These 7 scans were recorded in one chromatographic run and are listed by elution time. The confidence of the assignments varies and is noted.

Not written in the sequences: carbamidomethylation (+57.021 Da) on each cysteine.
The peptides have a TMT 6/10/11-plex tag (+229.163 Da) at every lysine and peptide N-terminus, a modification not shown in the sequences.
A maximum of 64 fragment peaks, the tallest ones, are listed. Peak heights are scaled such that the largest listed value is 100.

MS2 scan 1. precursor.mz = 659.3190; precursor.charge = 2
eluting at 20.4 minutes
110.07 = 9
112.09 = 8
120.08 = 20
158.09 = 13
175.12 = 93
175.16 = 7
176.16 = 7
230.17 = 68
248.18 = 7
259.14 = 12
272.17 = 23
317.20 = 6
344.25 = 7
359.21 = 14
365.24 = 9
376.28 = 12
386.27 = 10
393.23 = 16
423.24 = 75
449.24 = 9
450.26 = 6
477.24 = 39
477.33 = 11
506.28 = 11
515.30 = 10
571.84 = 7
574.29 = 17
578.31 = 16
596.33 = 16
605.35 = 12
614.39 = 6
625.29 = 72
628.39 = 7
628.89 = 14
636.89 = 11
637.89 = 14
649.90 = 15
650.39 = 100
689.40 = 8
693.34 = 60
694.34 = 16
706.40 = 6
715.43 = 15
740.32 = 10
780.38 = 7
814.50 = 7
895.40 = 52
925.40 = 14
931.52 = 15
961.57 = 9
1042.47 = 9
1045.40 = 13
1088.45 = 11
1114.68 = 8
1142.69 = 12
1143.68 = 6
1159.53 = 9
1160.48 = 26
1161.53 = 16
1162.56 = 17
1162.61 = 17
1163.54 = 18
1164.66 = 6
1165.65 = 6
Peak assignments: y_1 = 175.12 | y_3 = 423.24 | y_5 = 625.29 | y_6 = 740.32 | y_8 = 925.40 | b_1 = 393.23 | b_2 = 450.26 | b_3 = 578.31 | b_4 = 693.34 | b_5 = 780.38 | b_6 = 895.40 | b_7 = 1042.47 | y_1-NH3 = 158.09 | y_2-NH3 = 259.14 | a_1 = 365.24 | imm. R-NH3 = 112.09 | imm. F = 120.08 | whole tag = 230.17
Match: YGQN[Deamidated]SDFTR
Estimated confidence: 0.99
Next best: n/a
Chemical formula: C54[13C]4H85N14[15N]O20
Share of listed intensity explained: 47%
Backbone bonds with an ion: 8 of 8

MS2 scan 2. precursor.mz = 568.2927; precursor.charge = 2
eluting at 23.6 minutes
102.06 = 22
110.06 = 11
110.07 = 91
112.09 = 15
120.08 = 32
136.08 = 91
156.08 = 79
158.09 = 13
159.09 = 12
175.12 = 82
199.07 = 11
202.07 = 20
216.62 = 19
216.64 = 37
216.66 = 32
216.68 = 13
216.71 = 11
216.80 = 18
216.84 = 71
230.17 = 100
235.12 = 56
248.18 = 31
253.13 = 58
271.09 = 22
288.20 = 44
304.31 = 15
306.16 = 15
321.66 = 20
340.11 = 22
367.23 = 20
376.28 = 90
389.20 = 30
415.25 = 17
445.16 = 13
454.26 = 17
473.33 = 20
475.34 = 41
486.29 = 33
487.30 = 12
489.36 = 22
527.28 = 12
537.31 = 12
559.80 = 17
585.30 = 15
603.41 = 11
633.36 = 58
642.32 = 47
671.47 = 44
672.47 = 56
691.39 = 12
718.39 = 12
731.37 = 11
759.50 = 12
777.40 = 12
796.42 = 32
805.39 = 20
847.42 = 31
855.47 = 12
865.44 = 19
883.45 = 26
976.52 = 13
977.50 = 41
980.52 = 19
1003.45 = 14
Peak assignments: y_1 = 156.08 | y_2 = 253.13 | b_2 = 415.25 | b_3 = 486.29 | b_4 = 633.36 | b_5 = 796.42 | b_6 = 883.45 | b_7 = 980.52 | y_2-H2O = 235.12 | b_6-H2O = 865.44 | imm. H = 110.07 | imm. F = 120.08 | imm. Y = 136.08 | whole tag = 230.17
Match: NAAFYSPH
Estimated confidence: 0.99
Next best: n/a
Chemical formula: C50[13C]4H75N12[15N]O14
Share of listed intensity explained: 37%
Backbone bonds with an ion: 6 of 7
Termini: one end was not made by the enzyme

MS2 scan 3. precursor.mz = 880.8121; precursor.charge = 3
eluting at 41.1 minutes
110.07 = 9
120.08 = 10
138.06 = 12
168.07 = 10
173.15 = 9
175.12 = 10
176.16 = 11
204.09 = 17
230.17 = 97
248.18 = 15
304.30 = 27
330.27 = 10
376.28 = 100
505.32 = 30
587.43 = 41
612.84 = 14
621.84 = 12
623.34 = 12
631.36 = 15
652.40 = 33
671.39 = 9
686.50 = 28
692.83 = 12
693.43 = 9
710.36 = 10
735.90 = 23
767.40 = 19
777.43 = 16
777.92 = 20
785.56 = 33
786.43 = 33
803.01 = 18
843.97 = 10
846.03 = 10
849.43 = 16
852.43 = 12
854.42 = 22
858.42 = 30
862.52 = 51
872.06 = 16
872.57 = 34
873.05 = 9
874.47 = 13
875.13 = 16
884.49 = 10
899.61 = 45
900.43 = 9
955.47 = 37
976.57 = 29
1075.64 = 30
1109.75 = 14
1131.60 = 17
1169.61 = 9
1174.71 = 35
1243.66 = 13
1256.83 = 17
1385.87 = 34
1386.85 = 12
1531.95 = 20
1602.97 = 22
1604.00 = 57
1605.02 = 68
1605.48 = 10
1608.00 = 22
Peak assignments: y_1 = 376.28 | y_3 = 623.34 | y_4 = 710.36 | y_5 = 767.40 | y_6 = 854.42 | y_7 = 955.47 | y_9 = 1169.61 | b_1 = 587.43 | b_6^2+ = 621.84 | b_7^2+ = 671.39 | b_8^2+ = 735.90 | b_9^2+ = 786.43 | b_6-H2O^2+ = 612.84 | b_9-H2O^2+ = 777.43 | b_9-NH3^2+ = 777.92 | b_11-H2O^2+ = 884.49 | p-H2O^3+ = 874.47 | imm. F = 120.08 | whole tag = 230.17
Match: KEDFYTVETITSGSSCK selected as M+1
Estimated confidence: 0.90
Next best: n/a
Chemical formula: C107[13C]12H190N23[15N]3O38S
Share of listed intensity explained: 34%
Backbone bonds with an ion: 11 of 16

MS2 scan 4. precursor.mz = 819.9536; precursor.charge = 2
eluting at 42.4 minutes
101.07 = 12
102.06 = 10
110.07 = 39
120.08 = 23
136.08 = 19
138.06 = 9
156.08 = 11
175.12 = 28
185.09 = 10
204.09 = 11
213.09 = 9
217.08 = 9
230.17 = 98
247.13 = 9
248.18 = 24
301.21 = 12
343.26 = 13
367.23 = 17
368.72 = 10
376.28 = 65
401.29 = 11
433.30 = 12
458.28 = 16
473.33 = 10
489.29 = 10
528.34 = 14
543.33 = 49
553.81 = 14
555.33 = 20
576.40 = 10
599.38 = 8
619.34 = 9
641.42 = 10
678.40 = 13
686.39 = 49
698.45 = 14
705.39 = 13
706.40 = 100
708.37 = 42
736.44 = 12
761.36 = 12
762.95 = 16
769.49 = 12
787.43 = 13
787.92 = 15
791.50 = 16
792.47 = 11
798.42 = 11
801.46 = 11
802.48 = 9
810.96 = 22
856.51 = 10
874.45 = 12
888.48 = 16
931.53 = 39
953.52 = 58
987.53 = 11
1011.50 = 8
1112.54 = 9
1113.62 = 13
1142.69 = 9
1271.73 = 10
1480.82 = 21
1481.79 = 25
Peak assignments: y_1 = 376.28 | y_3 = 576.40 | y_6 = 953.52 | b_1 = 343.26 | b_2 = 458.28 | b_4 = 686.39 | p-H2O^2+ = 810.96 | imm. E = 102.06 | whole tag = 230.17
Match: IDIDPEETVK with a sodium ion in place of a proton (+21.982 Da); the site is not settled
Estimated confidence: 0.90
Next best: n/a

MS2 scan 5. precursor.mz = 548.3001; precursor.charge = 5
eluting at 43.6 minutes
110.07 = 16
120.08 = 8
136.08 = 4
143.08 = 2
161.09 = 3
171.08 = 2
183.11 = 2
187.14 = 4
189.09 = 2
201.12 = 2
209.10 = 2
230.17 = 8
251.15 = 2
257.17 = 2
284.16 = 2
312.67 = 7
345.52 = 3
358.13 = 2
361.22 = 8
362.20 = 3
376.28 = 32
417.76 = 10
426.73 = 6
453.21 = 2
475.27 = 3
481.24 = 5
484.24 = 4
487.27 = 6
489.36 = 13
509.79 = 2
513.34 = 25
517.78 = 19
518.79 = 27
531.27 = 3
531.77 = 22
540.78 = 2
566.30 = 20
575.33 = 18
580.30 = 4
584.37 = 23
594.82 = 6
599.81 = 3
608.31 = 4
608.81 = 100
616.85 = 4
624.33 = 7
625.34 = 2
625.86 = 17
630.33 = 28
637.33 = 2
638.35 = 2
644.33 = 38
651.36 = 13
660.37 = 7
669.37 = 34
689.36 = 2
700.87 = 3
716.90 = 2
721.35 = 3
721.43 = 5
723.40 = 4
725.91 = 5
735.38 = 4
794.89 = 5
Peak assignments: no ion series assigned
Match: unknown

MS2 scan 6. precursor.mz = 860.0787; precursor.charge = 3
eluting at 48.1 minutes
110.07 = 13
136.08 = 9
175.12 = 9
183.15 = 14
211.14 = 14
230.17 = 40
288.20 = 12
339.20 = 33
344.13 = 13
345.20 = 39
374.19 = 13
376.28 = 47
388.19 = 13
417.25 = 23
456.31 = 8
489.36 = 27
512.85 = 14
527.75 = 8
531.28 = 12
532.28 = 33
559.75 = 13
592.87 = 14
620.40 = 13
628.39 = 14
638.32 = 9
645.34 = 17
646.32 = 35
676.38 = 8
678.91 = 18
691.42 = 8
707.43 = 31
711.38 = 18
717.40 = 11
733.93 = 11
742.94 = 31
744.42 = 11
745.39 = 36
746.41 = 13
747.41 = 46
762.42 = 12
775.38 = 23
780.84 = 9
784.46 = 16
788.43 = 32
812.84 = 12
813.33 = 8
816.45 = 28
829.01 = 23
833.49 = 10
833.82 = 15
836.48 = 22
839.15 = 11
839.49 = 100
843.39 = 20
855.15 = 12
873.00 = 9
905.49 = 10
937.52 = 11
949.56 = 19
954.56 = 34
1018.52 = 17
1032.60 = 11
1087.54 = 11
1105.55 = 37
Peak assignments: y_1 = 175.12 | y_2 = 288.20 | y_3 = 417.25 | y_4 = 532.28 | y_8 = 954.56 | b_3 = 638.32 | b_4 = 775.38 | b_4^2+ = 388.19 | b_7^2+ = 559.75 | b_11^2+ = 812.84 | y_7-H2O = 839.49 | b_4-CH4SO = 711.38 | internal PMD = 344.13 | imm. H = 110.07 | whole tag = 230.17
Match: NM[Oxidation]FHPMDFEDDPLVLN[Deamidated]EIR
Estimated confidence: 0.98
Next best: n/a
Chemical formula: C111[13C]4H173N26[15N]O36S2
Share of listed intensity explained: 29%
Backbone bonds with an ion: 8 of 18

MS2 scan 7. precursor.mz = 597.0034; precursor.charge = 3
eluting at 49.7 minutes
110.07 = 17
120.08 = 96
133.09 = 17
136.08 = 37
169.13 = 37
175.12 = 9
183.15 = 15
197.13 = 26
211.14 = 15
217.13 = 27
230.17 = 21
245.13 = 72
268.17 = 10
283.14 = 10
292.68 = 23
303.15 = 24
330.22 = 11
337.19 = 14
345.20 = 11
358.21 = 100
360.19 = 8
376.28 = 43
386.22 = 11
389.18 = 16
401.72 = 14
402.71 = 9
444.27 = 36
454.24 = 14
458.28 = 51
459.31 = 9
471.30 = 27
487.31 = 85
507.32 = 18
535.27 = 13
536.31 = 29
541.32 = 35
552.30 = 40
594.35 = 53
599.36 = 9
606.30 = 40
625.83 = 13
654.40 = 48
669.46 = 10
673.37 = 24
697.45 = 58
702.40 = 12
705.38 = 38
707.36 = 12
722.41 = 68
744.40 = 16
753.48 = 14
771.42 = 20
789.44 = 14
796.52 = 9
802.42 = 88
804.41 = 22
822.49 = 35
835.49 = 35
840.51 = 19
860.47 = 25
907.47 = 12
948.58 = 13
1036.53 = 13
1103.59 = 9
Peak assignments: y_1 = 175.12 | y_4 = 535.27 | y_5 = 606.30 | y_6 = 705.38 | y_7 = 802.42 | y_7^2+ = 401.72 | y_9 = 1036.53 | y_12^2+ = 673.37 | b_2 = 444.27 | b_3 = 541.32 | b_4 = 654.40 | b_5 = 753.48 | b_6 = 840.51 | b_6-H2O = 822.49 | internal PVA = 268.17 | imm. F = 120.08 | whole tag = 230.17
Match: VDPIVSFPVALSCR
Estimated confidence: 0.99
Next best: n/a
Chemical formula: C78[13C]4H134N19[15N]O22S
Share of listed intensity explained: 31%
Backbone bonds with an ion: 10 of 13
Termini: one end was not made by the enzyme

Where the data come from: The origin of the sample is Rattus norvegicus. Experimental condition: material: adenohypophysis; multiplexed conditions: negative control and GnRH (gonadorelin) treated. The protease used was trypsin. MS2 spectra: HCD, acquired on Q Exactive HF.